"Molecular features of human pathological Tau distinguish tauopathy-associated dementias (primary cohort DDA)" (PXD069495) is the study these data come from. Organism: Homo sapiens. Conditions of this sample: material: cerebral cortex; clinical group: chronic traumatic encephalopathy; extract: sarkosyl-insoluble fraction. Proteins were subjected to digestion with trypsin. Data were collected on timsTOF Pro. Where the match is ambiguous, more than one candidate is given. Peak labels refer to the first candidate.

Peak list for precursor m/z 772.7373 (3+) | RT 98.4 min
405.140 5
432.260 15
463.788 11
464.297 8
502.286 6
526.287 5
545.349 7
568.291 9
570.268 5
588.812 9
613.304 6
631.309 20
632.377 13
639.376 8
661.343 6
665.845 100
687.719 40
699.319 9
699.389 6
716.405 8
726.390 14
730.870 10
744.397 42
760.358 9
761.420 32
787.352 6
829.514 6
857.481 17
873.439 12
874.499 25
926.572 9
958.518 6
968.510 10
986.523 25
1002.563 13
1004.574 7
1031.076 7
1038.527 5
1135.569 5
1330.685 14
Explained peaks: 432.260 is y3 | 545.349 is y4 | 570.268 is int(PGC(pam)QL) | 588.812 is y9(2+) | 613.304 is b5-H2O | 631.309 is b5 | 632.377 is y5 | 665.845 is y11(2+) | 716.405 is a6 | 726.390 is b6-H2O | 744.397 is b6 | 761.420 is y6 | 857.481 is b7 | 874.499 is y7 | 968.510 is b8-H2O | 986.523 is b8 | 1002.563 is y8 | 1330.685 is y11
Sequence: LLC(pam)ETLLEPGC(pam)QLESLWVK [99%]
Modified residues: propionamide on C3 and propionamide on C11 | Theoretical neutral mass: 2315.1905 Da | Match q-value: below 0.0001 | Source protein: Ribonuclease inhibitor (RNH1, P13489) | Residues: 303-321 | Organism: Homo sapiens